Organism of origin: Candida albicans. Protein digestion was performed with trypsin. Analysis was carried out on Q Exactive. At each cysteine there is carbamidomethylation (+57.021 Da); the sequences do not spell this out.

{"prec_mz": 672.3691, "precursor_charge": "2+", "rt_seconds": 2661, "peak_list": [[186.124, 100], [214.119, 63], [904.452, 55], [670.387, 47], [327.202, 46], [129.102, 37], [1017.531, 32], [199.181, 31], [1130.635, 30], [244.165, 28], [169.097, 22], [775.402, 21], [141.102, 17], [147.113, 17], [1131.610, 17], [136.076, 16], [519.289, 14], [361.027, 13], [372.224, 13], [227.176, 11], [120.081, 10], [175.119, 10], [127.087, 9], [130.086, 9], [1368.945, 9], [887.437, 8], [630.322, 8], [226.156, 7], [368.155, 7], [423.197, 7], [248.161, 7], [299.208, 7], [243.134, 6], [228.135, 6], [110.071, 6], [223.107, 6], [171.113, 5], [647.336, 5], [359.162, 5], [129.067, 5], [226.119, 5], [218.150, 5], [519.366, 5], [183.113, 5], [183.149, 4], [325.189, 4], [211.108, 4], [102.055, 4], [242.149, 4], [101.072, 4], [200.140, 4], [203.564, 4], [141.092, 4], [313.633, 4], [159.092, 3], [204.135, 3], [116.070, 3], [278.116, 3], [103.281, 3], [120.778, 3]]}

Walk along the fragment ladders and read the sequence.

Precursor (2+) at m/z 672.3691: neutral mass 1342.724 Da.

y ions, from the C-terminus, starting at water plus a proton (19.018):
y1 147.113: +128.095 = K
y2 244.165: +97.052 = P
y(n) 372.224: +128.059 = possibly Q, or A + G
y(n) 519.289: +147.065 = F
y(n) 775.402: +256.113 = perhaps Q + Q
y(n) 904.452: +129.050 = E
y(n) 1017.531: +113.079 = L/I
Beyond the last y ion, up to the whole peptide (MH+): 326.20 = residues left unassigned

b ions: N-terminus first, starting mass one proton (1.007):
b2 214.119: +213.112 = possibly G + R, or N + V
b3 327.202: +113.083 = L/I

Result: <gap 213.112>LLE<gap 256.113>F<gap 128.059>PK, incomplete where a mass is shown. Read L as L or I.

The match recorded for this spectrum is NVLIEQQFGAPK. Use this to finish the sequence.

213.112: NV, 213.111 by calculation
256.113: QQ, 256.117 by calculation
128.059: GA, 128.059 by calculation
Total: 1342.725 Da calculated, 1342.724 Da from the precursor.

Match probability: 0.99
What each peak is: imm. Q 101.072, imm. E 102.055, imm. F 120.081, int(GA) 129.067, y1-H2O 129.102, y1-NH3 130.086, int(AP-CO) 141.102, y1 147.113, int(AP) 169.097, a2 186.124, int(LI-CO) 199.181, b2 214.119, int(GAP) 226.119, y2-H2O 226.156, int(LI) 227.176, int(IE) 243.134, y2 244.165, a3 299.208, b3 327.202, y4 372.224, y5 519.289, y6-NH3 630.322, y7 775.402, y8 904.452, y9 1017.531